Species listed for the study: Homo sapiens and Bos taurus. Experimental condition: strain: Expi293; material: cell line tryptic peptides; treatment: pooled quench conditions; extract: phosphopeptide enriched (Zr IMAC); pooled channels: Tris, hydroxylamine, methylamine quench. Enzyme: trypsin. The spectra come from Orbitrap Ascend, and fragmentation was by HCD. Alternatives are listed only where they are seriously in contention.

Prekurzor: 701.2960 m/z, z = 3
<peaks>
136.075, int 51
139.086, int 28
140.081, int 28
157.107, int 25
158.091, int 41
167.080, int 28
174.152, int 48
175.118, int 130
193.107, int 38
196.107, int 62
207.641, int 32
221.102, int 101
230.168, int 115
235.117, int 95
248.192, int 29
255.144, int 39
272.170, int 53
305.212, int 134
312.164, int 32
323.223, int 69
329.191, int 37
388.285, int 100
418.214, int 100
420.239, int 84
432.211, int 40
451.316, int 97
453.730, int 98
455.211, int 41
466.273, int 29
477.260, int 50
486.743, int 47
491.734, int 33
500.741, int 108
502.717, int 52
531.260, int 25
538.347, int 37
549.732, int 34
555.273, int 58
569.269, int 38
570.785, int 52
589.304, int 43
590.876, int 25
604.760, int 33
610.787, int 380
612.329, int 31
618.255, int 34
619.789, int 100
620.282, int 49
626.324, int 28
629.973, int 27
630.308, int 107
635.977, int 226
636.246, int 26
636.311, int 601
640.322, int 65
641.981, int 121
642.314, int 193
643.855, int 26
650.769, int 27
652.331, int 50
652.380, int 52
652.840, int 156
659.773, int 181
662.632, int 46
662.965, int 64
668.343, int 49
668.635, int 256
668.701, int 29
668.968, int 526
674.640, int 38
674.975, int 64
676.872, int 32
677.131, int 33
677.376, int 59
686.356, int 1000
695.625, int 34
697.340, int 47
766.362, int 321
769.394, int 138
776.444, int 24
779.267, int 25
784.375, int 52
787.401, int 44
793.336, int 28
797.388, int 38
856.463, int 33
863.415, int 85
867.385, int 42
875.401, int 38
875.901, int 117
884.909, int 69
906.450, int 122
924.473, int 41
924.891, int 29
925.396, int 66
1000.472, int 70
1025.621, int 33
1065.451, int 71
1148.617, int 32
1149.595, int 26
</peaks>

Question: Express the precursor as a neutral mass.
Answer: 2100.866 Da, where the mass equals 3 times (m/z − 1.00728).

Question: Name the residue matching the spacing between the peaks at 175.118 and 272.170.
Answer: Observed difference: 97.052. Matching residue: proline (P). Residue mass: 97.053.

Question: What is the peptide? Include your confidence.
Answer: [+304.2071]-DGYGS[+79.9663]PHHT[+79.9663]PPYGPR (99%)

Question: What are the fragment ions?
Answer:
136.075  imm Y
157.107  y1-18
158.091  y1-17
175.118  y1
255.144  y2-17
272.170  y2
305.212  tag ion
312.164  y3-17
329.191  y3
420.239  b1
453.730  y8-98^2+
477.260  b2
500.741  b7-98^2+
502.717  y8^2+
549.732  b7^2+
569.269  b8-98^2+
570.785  y10-98^2+
589.304  y5
612.329  a3
618.255  b8^2+
640.322  b3
659.773  b9-98^2+
668.635  parent-98^3+
668.968  parent-98^3+ M+1
686.356  y6
695.625  parent-17^3+
697.340  b4
766.362  b5-98
769.394  y7-98
863.415  b6-98
906.450  y8-98
1000.472  b7-98

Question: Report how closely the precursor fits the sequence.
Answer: The mass error is -5.7 ppm, as the calculated m/z is 701.3000.

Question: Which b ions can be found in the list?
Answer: b1, b2, b3, b4, b7 and b8.

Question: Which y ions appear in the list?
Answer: y1, y2, y3, y5, y6 and y8.

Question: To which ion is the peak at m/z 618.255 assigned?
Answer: It is b8^2+ at m/z 618.255: the first 8 residues (DGYGSPHH), charge 2+.